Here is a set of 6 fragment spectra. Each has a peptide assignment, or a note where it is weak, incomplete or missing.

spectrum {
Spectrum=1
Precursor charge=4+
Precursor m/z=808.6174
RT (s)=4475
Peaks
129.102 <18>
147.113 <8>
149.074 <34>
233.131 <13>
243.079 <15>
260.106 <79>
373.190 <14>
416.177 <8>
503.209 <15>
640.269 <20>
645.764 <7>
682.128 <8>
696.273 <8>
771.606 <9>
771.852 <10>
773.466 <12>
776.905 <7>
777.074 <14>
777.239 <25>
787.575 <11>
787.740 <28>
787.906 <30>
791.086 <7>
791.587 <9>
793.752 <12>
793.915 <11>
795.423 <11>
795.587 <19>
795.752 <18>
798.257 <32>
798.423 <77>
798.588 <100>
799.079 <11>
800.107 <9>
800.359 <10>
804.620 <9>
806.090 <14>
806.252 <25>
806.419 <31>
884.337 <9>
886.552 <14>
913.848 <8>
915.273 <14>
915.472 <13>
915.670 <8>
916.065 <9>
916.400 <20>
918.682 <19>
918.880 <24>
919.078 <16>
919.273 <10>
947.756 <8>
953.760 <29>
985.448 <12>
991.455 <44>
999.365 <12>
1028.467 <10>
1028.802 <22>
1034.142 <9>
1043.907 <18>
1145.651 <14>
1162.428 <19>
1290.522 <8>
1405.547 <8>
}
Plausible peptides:
- MQILVERFKPYC(cam)NFDKYDEDHSGD(-h2o)DK 40%
- MQILVERFKPYC(cam)NFDKYDEDHSGDD(-h2o)K 40%
- MQILVERFKPYC(cam)NFDKYDEDHS(-h2o)GDDK 5%
Assigned peaks for the first candidate:
129.102 → y1-H2O
147.113 → y1
243.079 → b2-NH3
260.106 → b2
373.190 → b3
416.177 → y4
503.209 → y5
640.269 → y6
645.764 → y11^2+
696.273 → y17^3+
884.337 → y8
913.848 → y15^2+
916.065 → y22^3+
916.400 → y22^3+ M+1
953.760 → y23^3+
991.455 → y24^3+
999.365 → y9
1034.142 → y25^3+
1043.907 → y17^2+
1145.651 → b9
1162.428 → y10
1290.522 → y11
1405.547 → y12

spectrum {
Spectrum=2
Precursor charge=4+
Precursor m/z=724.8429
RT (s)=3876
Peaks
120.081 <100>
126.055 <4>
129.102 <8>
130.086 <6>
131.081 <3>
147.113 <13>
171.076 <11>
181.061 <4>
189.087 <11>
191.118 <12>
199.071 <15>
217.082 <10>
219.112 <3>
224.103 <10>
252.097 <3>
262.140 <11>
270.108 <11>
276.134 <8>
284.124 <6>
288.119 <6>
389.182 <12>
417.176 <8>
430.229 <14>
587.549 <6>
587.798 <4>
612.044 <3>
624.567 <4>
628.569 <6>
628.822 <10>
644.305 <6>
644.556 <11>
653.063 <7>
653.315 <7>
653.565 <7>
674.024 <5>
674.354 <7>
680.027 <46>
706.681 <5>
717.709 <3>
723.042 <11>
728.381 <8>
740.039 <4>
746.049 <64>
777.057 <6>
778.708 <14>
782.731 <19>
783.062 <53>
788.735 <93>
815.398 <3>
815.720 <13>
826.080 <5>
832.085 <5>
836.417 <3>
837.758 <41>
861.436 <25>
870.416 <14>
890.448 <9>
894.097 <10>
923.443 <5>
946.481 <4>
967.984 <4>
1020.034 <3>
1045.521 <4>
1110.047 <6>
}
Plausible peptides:
- ESAFQS(ph)EPRISESLVRHASTSSPADK 65%
- ESAFQSEPRIS(ph)ESLVRHASTSSPADK 5%
Assigned peaks for the first candidate:
120.081 → F immonium
129.102 → y1-H2O
130.086 → y1-NH3
147.113 → y1
189.087 → a2
199.071 → b2-H2O
217.082 → b2
262.140 → y2
270.108 → b3-H2O
284.124 → internal PAD
288.119 → b3
417.176 → b4-H2O
430.229 → y4
653.063 → y23^4+
653.315 → y23^4+ M+1
653.565 → y23^4+ M+2
680.027 → y19^3+
723.042 → y20^3+
728.381 → y14^2+
778.708 → y21^3+
836.417 → y16^2+
870.416 → y23^3+
894.097 → y24^3+

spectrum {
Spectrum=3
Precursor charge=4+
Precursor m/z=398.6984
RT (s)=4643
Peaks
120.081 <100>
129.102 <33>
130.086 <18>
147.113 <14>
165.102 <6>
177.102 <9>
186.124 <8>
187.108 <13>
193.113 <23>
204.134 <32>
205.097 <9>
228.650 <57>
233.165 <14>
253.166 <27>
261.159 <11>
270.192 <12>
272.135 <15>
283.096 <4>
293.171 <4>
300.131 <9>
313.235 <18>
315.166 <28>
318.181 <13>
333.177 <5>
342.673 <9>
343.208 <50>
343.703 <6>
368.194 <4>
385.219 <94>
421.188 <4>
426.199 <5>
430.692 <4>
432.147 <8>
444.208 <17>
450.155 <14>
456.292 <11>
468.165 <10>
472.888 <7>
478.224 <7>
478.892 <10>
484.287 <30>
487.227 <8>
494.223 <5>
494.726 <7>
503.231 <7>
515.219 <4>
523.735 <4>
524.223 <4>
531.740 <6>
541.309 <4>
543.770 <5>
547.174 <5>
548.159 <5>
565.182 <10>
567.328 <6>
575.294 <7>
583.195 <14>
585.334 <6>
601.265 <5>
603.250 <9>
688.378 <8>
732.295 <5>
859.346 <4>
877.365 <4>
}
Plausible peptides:
- IRDVTFLFNEEGK and an aluminium ion in place of three protons (+23.958 Da), position not fixed by the fragments 90%
Assigned peaks:
120.081 → F immonium
129.102 → y1-H2O
130.086 → y1-NH3
147.113 → y1
186.124 → y2-H2O
187.108 → y2-NH3
193.113 → b3^2+
204.134 → y2
233.165 → internal FL-CO
253.166 → b2-NH3
261.159 → internal FL
270.192 → b2
272.135 → internal RD
293.171 → b5^2+
315.166 → y3-H2O
333.177 → y3
368.194 → b3-NH3
385.219 → b3
430.692 → y7^2+
456.292 → a4
468.165 → y4-H2O
484.287 → b4
567.328 → b5-H2O
583.195 → y5-NH3
585.334 → b5

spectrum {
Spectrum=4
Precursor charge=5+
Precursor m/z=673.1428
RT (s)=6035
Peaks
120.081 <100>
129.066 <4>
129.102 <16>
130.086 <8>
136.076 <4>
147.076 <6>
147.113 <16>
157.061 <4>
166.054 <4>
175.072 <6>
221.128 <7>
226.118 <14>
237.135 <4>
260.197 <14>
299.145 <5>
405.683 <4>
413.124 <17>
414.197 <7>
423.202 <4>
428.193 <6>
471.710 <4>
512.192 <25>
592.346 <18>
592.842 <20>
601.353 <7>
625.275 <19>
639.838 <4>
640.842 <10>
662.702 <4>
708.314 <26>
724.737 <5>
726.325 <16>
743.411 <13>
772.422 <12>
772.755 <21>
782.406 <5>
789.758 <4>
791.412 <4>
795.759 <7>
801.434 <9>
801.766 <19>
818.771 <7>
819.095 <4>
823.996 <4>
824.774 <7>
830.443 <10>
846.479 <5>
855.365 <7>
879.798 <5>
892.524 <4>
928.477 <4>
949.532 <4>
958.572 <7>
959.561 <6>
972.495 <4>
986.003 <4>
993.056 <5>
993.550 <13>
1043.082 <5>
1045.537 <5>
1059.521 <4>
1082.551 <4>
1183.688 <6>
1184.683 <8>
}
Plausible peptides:
- DC(cam)HVLTFSSSGSVSDHLVLHPQLAT(-h2o)GNFIIK 35%
Assigned peaks:
120.081 → F immonium
129.102 → y1-H2O
130.086 → y1-NH3
147.076 → internal SS-CO
147.113 → y1
157.061 → internal SS-H2O
175.072 → internal SS
226.118 → internal PQ
237.135 → internal HV
260.197 → y2
413.124 → b3
428.193 → b7-H2O^2+
471.710 → b8-H2O^2+
512.192 → b4
592.346 → y11^2+
625.275 → b5
708.314 → b6-H2O
726.325 → b6
743.411 → y21^3+
772.422 → y22^3+
772.755 → y22^3+ M+1
801.434 → y23^3+
801.766 → y23^3+ M+1
830.443 → y24^3+
949.532 → y17^2+
958.572 → y9
993.056 → y18^2+
1183.688 → y11
1184.683 → y11 M+1

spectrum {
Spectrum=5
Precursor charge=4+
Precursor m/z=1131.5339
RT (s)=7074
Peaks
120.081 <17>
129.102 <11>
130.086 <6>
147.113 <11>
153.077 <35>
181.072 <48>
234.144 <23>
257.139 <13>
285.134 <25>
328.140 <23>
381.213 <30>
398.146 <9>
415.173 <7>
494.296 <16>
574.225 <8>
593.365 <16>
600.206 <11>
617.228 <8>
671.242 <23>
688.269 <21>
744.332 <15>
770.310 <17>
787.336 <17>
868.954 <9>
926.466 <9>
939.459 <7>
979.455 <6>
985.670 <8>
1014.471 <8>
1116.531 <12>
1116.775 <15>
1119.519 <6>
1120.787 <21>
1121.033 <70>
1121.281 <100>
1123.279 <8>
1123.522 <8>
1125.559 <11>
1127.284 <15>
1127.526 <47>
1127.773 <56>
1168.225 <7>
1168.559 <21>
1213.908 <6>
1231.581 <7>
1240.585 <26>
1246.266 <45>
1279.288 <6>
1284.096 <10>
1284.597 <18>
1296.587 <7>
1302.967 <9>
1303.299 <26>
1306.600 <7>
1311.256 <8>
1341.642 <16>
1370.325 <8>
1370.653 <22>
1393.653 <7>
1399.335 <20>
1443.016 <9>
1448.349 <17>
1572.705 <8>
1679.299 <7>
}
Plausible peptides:
- (carb)-HFSSDAVPHPRFYC(cam)VLSPEASEDDLNRLDSVAC(cam)DVLFSK 85%
Mods: carbamylation on the N-terminus, carbamidomethylation on C14 and carbamidomethylation on C33
Chemical formula: C197H296N54O65S2
Calculated mass: 4522.0958 Da
Precursor mass error: +2.4 ppm
Bond coverage: 20 of 38
Residues the ladder does not order: S4-D5, P10-L16, S17-E19, A20-D23, L25-L28, S30-V31, A32-D34
Assigned peaks:
120.081 → F immonium
129.102 → y1-H2O
130.086 → y1-NH3
147.113 → y1
153.077 → a1
181.072 → b1
234.144 → y2
328.140 → b2
381.213 → y3
415.173 → b3
494.296 → y4
593.365 → y5
617.228 → b5
688.269 → b6
787.336 → b7
868.954 → y15^2+
926.466 → y16^2+
939.459 → y8
1125.559 → y10
1127.284 → precursor-NH3^4+
1127.526 → y20^2+
1168.225 → y30^3+
1168.559 → y30^3+ M+1
1213.908 → y31^3+
1231.581 → y22-H2O^2+
1240.585 → y11
1246.266 → y32^3+
1279.288 → y33^3+
1284.096 → y23^2+
1284.597 → y23^2+ M+1
1302.967 → y34^3+
1303.299 → y34^3+ M+1
1370.325 → y36^3+
1370.653 → y36^3+ M+1
1399.335 → y37^3+
1448.349 → y38^3+

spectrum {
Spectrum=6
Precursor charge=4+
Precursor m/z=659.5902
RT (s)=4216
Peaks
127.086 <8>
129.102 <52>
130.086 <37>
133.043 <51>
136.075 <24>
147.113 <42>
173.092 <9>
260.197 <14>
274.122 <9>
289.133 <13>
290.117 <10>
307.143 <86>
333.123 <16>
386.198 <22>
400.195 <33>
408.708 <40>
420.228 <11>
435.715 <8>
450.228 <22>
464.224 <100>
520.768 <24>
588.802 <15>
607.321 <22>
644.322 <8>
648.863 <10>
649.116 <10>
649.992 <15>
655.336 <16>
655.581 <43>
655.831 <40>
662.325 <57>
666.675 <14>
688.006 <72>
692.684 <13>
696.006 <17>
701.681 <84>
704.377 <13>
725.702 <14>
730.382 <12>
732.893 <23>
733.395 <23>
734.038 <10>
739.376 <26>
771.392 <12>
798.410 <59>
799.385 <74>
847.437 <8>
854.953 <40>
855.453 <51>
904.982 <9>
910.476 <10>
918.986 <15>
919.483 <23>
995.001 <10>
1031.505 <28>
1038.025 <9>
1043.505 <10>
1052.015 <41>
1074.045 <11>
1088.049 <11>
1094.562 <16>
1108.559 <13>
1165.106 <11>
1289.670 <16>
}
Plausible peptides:
- (cam)-ADRVYHQLMGHRPQLENLLC(cam)K 50%
- AD(cam)RVYHQLMGHRPQLENLLC(cam)K 10%
Assigned peaks for the first candidate:
129.102 → y1-H2O
130.086 → y1-NH3
133.043 → C(cam) immonium
136.075 → Y immonium
147.113 → y1
274.122 → internal LC(cam)
289.133 → y2-H2O
290.117 → y2-NH3
307.143 → y2
400.195 → b3
420.228 → y3
464.224 → b7^2+
520.768 → b8^2+
644.322 → b5-H2O
655.336 → precursor-NH3^4+
655.581 → precursor-NH3^4+ M+1
655.831 → precursor-NH3^4+ M+2
662.325 → b5
701.681 → b17^3+
704.377 → y11^2+
732.893 → y12^2+
733.395 → y12^2+ M+1
739.376 → b18^3+
771.392 → a6
798.410 → y13^2+
799.385 → b6
854.953 → y14^2+
855.453 → y14^2+ M+1
910.476 → y15-NH3^2+
918.986 → y15^2+
919.483 → y15^2+ M+1
995.001 → b16^2+
1043.505 → b17-NH3^2+
1052.015 → b17^2+
1108.559 → b18^2+
1165.106 → b19^2+

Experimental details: Proteins were cut into peptides with trypsin. These are HCD spectra acquired on Orbitrap Exploris 480.